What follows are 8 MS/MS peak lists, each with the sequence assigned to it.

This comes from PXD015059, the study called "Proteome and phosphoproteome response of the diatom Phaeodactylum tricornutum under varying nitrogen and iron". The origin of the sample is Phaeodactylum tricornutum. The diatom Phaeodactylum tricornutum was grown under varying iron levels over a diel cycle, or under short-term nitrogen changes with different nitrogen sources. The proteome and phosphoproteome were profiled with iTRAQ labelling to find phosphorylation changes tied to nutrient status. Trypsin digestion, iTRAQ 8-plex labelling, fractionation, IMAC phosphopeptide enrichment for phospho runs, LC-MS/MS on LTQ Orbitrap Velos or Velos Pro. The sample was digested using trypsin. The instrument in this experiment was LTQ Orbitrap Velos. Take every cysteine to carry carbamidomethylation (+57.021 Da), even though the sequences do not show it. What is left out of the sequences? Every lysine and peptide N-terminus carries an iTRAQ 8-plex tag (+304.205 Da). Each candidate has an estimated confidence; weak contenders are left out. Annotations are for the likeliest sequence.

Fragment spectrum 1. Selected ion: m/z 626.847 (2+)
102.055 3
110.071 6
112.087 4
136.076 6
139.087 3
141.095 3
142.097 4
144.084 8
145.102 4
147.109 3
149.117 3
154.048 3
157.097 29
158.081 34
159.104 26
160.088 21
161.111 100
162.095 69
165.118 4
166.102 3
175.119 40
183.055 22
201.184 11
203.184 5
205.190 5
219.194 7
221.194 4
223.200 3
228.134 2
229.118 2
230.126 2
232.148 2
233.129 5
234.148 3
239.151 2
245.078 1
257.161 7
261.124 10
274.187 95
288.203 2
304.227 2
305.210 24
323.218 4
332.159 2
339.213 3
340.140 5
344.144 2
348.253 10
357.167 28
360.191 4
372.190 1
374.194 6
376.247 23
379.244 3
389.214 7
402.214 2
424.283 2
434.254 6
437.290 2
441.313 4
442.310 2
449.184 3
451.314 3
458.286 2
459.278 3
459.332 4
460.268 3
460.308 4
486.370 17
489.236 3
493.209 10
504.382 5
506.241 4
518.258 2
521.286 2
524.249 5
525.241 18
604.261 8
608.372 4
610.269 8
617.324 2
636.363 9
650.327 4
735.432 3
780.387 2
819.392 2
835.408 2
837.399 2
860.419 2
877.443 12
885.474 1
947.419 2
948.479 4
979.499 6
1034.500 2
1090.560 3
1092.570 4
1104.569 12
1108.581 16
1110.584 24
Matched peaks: 175.119 is y1, 274.187 is y2, 389.214 is y3, 518.258 is y4, 617.324 is y5, 780.387 is y6, 877.443 is y7, 376.247 is b1, 636.363 is b3, 735.432 is b4, 979.499 is b6, 257.161 is y2-NH3, 372.190 is y3-NH3, 860.419 is y7-NH3, 348.253 is a1, 608.372 is a3, 344.144 is int VED, 360.191 is int PYV, 489.236 is int PYVE, 604.261 is int PYVED, 102.055 is imm E, 112.087 is imm R-NH3, 136.076 is imm Y, 305.210 is whole tag
Peptide candidates:
  APYVEDVR (almost certain)
Chemical formula: C49[13C]7H89N14[15N]O17 | Theoretical neutral mass: 1251.6766 Da | Bonds covered: 7 of 7 | Protein match: Agmatinase (PTTT1_LOCUS35027, A0A8J9X984)

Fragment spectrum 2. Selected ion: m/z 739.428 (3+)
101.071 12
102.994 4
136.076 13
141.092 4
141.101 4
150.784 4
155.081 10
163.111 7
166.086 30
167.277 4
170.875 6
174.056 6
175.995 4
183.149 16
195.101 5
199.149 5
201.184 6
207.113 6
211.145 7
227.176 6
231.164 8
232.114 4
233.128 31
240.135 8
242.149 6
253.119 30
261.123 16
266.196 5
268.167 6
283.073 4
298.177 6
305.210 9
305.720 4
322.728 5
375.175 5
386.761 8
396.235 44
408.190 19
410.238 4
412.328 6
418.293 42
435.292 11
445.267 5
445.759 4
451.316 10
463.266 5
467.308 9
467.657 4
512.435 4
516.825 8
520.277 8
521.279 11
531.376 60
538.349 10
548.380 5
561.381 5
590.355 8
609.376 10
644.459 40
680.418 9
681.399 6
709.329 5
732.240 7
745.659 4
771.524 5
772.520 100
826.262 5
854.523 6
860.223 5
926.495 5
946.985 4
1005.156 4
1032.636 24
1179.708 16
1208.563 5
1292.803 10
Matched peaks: 166.086 is y1, 253.119 is y2, 520.277 is y5, 418.293 is b1, 531.376 is b2, 644.459 is b3, 772.520 is b4, 1032.636 is b6, 1179.708 is b7, 1292.803 is b8, 155.081 is int GP, 183.149 is int PL-CO, 211.145 is int PL, 227.176 is int LL, 233.128 is int PY-CO, 242.149 is int LQ, 261.123 is int PY, 268.167 is int GPL, 298.177 is int PLS, 408.190 is int PYF, 101.071 is imm Q, 136.076 is imm Y, 305.210 is whole tag
Peptide candidates:
  ILLQPYFLISGFGPLSF (almost certain)
Chemical formula: C104[13C]7H166N21[15N]O25 | Theoretical neutral mass: 2215.2600 Da | Bonds covered: 10 of 16 | Protein match: Protein kinase domain-containing protein (PHATRDRAFT_45008, B7FV98)

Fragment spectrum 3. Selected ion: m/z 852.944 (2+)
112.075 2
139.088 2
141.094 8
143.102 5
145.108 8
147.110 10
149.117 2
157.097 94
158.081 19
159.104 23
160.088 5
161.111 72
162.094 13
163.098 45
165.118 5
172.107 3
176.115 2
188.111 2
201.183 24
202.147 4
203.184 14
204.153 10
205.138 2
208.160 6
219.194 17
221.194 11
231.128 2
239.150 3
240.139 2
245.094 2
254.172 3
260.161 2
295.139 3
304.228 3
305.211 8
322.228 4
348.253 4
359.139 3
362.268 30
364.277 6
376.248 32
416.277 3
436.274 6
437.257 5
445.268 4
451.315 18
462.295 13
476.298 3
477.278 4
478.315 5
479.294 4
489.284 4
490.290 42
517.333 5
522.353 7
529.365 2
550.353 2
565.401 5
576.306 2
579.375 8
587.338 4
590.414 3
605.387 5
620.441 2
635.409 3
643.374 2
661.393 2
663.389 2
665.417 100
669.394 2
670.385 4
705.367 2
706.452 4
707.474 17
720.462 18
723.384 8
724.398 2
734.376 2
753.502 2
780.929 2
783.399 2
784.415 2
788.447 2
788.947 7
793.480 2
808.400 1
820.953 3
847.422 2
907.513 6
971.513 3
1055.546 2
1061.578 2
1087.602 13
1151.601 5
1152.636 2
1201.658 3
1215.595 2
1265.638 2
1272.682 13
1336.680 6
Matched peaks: 451.315 is y1, 522.353 is y2, 971.513 is y7, 1215.595 is y9, 376.248 is b1, 490.290 is b2, 587.338 is b3, 734.376 is b4, 605.387 is y3-CH4SO, 907.513 is y7-CH4SO, 1151.601 is y9-CH4SO, 1265.638 is y10-CH4SO, 348.253 is a1, 462.295 is a2, 305.211 is whole tag
Peptide candidates:
  ANPM[Oxidation]GGSTM[Oxidation]AK (highly likely)
Chemical formula: C56[13C]14H121N19[15N]2O23S2 | Theoretical neutral mass: 1703.8796 Da | Bonds covered: 6 of 10 | Protein match: 40S ribosomal protein S23 (PTTT1_LOCUS29225, A0A8J9S7H6)

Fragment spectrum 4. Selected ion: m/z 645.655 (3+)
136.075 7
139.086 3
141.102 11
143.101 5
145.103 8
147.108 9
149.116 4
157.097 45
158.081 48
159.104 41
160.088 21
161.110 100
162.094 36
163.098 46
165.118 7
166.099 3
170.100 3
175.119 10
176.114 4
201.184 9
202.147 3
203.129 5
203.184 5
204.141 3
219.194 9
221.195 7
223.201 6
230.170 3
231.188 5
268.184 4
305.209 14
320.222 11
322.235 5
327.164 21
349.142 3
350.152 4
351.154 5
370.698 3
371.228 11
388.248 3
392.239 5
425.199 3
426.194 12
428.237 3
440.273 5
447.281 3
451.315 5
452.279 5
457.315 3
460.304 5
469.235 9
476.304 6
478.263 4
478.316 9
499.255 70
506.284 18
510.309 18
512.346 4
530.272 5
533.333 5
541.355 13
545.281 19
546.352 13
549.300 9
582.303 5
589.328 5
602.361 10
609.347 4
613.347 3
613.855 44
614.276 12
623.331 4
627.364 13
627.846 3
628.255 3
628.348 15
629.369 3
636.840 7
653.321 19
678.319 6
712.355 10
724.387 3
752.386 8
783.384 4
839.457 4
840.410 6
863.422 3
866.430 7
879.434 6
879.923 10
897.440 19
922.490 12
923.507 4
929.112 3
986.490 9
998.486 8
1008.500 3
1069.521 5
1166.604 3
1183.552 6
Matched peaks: 175.119 is y1, 478.263 is y4, 549.300 is y5, 712.355 is y6, 783.384 is y7, 840.410 is y8, 897.440 is y9, 998.486 is y10, 1069.521 is y11, 1183.552 is y12, 392.239 is b1, 506.284 is b2, 653.321 is b3, 752.386 is b4, 866.430 is b5, 879.434 is y9-H2O, 724.387 is a4, 136.075 is imm Y, 305.209 is whole tag
Peptide candidates:
  SNM[Oxidation]VNATGGAYATTTR (highly likely)
Chemical formula: C72[13C]7H131N24[15N]O29S | Theoretical neutral mass: 1933.9470 Da | Bonds covered: 13 of 15 | Protein match: VWFA domain-containing protein (PHATRDRAFT_54892, B7G6X2)

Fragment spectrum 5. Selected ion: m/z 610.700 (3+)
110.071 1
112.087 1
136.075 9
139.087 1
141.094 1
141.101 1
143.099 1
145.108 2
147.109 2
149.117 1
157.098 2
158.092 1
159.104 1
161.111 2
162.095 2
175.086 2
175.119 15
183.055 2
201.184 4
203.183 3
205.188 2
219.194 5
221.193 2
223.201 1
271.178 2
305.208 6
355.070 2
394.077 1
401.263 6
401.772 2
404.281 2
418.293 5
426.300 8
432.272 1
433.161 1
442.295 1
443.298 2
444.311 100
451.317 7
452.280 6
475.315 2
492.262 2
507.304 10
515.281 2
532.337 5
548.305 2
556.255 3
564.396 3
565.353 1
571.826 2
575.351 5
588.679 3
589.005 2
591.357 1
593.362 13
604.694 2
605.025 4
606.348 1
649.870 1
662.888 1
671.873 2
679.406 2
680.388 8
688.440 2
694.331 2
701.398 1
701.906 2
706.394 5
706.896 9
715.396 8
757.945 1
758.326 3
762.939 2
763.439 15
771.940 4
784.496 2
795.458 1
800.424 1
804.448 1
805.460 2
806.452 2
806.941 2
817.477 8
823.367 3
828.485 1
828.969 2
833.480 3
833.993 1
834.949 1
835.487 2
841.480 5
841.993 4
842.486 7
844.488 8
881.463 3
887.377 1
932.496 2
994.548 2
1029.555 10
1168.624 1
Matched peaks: 175.119 is y1, 575.351 is y5, 688.440 is y6, 817.477 is y7, 932.496 is y8, 1029.555 is y9, 515.281 is y9(2+), 649.870 is y11(2+), 706.896 is y12(2+), 418.293 is b1, 532.337 is b2, 401.263 is b4(2+), 507.304 is b6(2+), 571.826 is b7(2+), 671.873 is b9(2+), 715.396 is b10(2+), 771.940 is b11(2+), 828.485 is b12(2+), 158.092 is y1-NH3, 271.178 is y2-NH3, 1168.624 is y10-NH3, 784.496 is b4-NH3, 662.888 is b9-H2O(2+), 706.394 is b10-H2O(2+), 762.939 is b11-H2O(2+), 763.439 is b11-NH3(2+), 604.694 is p-H2O(3+), 605.025 is p-NH3(3+), 112.087 is imm R-NH3
Peptide candidates:
  INIRPDEISSIIR (almost certain)
Chemical formula: C73[13C]7H140N23[15N]O24 | Theoretical neutral mass: 1829.0678 Da | Bonds covered: 11 of 12 | Protein match: ATP synthase subunit alpha, chloroplastic (atpA, A0T0F1)

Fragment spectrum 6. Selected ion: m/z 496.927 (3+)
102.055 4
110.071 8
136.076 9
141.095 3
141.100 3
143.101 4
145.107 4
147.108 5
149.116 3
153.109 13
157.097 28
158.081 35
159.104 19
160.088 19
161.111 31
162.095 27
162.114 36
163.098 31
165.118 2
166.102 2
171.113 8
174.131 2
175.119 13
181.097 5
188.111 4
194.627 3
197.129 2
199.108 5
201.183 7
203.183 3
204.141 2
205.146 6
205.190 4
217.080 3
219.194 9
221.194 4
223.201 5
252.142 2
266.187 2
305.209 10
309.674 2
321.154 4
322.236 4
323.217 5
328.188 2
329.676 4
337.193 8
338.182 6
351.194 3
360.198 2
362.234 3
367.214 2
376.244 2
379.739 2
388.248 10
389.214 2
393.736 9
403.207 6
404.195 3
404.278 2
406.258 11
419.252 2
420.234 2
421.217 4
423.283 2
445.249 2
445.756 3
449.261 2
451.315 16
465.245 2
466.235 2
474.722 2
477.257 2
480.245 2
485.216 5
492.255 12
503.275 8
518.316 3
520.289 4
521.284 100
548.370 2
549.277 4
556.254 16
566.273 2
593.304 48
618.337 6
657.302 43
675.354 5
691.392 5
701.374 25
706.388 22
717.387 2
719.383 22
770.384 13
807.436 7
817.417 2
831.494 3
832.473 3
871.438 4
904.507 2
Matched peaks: 175.119 is y1, 338.182 is y2, 485.216 is y3, 556.254 is y4, 657.302 is y5, 770.384 is y6, 871.438 is y7, 406.258 is b1, 521.284 is b2, 618.337 is b3, 719.383 is b4, 832.473 is b5, 321.154 is y2-NH3, 421.217 is y3-CH4SO, 492.255 is y4-CH4SO, 593.304 is y5-CH4SO, 706.388 is y6-CH4SO, 807.436 is y7-CH4SO, 503.275 is b2-H2O, 701.374 is b4-H2O, 691.392 is a4, 136.076 is imm Y
Peptide candidates:
  TDPTITAM[Oxidation]YR (almost certain)
Chemical formula: C57[13C]7H105N16[15N]O21S | Theoretical neutral mass: 1487.7597 Da | Bonds covered: 9 of 9 | Protein match: Uncharacterized protein (PTTT1_LOCUS23748, A0A8J9S9J5)

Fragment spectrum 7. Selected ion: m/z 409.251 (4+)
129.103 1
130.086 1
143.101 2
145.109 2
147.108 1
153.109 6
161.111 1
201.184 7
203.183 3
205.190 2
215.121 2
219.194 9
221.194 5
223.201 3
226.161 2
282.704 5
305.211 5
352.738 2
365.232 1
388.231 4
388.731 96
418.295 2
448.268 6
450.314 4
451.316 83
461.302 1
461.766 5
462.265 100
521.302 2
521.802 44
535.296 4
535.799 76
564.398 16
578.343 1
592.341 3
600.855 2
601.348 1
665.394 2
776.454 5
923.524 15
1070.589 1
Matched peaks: 451.316 is y1, 226.161 is y1(2+), 564.398 is y2, 282.704 is y2(2+), 418.295 is b1, 776.454 is b4, 388.731 is b4(2+), 923.524 is b5, 462.265 is b5(2+), 1070.589 is b6, 535.799 is b6(2+), 592.341 is b7(2+), 305.211 is whole tag
Peptide candidates:
  LRSDFFLK (almost certain)
Chemical formula: C63[13C]14H124N18[15N]2O18 | Theoretical neutral mass: 1632.9813 Da | Bonds covered: 5 of 7 | Protein match: Peroxidase domain-containing protein (PHATRDRAFT_bd1645, B7S401)

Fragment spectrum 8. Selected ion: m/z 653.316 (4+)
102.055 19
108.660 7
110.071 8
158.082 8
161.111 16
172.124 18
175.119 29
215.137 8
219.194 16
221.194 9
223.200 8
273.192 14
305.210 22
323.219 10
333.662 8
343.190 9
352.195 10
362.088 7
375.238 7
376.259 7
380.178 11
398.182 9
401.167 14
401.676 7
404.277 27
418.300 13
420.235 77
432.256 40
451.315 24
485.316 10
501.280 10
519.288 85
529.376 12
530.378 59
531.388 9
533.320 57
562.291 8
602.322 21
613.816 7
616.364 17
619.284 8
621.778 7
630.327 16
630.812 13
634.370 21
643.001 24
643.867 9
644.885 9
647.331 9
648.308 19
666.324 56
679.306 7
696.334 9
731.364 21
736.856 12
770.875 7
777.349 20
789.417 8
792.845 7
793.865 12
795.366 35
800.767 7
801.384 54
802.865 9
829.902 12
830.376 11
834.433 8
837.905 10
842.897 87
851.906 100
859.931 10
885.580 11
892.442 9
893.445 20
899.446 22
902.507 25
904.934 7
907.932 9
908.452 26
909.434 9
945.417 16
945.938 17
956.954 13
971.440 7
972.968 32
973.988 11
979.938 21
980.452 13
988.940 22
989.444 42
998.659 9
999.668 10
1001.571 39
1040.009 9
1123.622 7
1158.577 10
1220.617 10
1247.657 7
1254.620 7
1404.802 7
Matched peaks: 175.119 is y1, 375.238 is y3, 432.256 is y4, 519.288 is y5, 666.324 is y6, 333.662 is y6(2+), 795.366 is y7, 398.182 is y7(2+), 908.452 is y8, 802.865 is y14(2+), 945.417 is y17(2+), 988.940 is y18(2+), 420.235 is b1, 533.320 is b2, 634.370 is b3, 893.445 is b6, 1220.617 is b9, 736.856 is b11(2+), 801.384 is b12(2+), 851.906 is b13(2+), 972.968 is b15(2+), 501.280 is y5-H2O, 602.322 is y6-CH4SO, 648.308 is y6-H2O, 731.364 is y7-CH4SO, 777.349 is y7-H2O, 793.865 is y14-H2O(2+), 907.932 is y16-H2O(2+), 979.938 is y18-H2O(2+), 980.452 is y18-NH3(2+), 616.364 is b3-H2O, 842.897 is b13-H2O(2+), 899.446 is b14-H2O(2+), 215.137 is int LT, 102.055 is imm E, 110.071 is imm H, 305.210 is whole tag, 989.444 is y18(2+) 13C
Peptide candidates:
  DLTSGDIVDHDETLEM[Oxidation]SGSIR (almost certain)
Chemical formula: C100[13C]7H176N29[15N]O43S | Theoretical neutral mass: 2609.2433 Da | Bonds covered: 16 of 20 | Protein match: Prolyl endopeptidase (PHATRDRAFT_24161, B7GEE0)